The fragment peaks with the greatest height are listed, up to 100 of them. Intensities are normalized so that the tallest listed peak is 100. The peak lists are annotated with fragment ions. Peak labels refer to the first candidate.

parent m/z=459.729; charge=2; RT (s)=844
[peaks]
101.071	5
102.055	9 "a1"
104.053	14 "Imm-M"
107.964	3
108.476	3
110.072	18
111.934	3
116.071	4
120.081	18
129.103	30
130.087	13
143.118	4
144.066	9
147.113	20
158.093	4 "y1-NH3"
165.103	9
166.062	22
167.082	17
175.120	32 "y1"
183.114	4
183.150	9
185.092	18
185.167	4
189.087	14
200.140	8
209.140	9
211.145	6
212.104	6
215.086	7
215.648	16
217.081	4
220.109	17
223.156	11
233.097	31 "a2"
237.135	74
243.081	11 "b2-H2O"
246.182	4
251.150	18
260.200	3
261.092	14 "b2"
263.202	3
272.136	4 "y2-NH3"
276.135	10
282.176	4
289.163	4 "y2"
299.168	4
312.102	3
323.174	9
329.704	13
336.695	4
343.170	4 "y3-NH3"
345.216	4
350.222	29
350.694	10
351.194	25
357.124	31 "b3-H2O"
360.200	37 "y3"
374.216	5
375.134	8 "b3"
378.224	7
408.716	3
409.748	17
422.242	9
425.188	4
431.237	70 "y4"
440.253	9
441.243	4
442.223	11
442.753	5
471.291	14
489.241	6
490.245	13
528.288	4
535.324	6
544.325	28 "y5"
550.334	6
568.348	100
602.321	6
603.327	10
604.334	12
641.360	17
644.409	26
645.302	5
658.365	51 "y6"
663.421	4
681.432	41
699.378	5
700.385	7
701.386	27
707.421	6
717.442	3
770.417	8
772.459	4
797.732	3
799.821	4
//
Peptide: EMNLAANR - very high
PTMs: none
Monoisotopic mass: 917.4389 Da
Intensity explained: 27%
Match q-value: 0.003
From protein: CO-methylating acetyl-CoA synthase corrinoid iron-sulfur protein small subunit /acetyl-CoA decarbonylase/synthase delta subunit (SAMN02745219_00977, A0A1M6DMW6)
Precursor neutral mass: 917.443 Da
Termini: one end was not made by the enzyme

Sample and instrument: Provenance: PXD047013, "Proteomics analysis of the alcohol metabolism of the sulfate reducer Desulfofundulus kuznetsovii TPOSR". The sample was sourced from Desulfofundulus sp. TPOSR. Experimental condition: strain: TPOSR (DSM 110707); genome: GCF_011393055.1; material: cells; treatment: lactate (20 mM) as electron donor; time: mid-exponential phase. enzyme=trypsin. Spectra were acquired by HCD fragmentation; the instrument was Orbitrap Exploris 480.